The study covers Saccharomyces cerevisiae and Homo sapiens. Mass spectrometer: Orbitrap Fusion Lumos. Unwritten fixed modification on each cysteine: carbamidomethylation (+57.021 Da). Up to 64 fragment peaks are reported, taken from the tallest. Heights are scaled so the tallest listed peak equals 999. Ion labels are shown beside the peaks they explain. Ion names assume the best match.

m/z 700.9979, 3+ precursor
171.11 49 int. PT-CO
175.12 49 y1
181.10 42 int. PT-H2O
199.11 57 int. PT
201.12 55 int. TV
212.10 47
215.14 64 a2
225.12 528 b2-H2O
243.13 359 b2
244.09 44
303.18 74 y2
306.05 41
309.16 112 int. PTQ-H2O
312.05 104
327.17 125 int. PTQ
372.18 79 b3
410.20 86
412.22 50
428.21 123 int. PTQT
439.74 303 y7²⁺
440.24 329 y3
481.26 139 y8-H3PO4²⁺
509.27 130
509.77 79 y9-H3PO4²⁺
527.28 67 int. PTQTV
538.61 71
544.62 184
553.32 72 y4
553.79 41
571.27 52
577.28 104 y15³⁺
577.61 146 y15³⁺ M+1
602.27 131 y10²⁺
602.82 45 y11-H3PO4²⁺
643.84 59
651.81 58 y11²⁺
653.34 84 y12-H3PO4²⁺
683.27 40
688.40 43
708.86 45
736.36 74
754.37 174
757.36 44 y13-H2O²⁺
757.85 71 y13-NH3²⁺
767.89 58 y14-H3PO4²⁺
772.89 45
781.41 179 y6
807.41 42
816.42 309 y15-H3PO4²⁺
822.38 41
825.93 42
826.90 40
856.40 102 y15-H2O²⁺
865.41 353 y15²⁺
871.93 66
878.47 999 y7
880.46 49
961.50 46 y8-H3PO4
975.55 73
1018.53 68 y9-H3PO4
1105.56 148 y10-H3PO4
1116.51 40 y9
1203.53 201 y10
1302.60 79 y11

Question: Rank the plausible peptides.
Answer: {"[Acetyl]-SLEPTQTVSGT[Phospho]PPMLHQR": 0.99}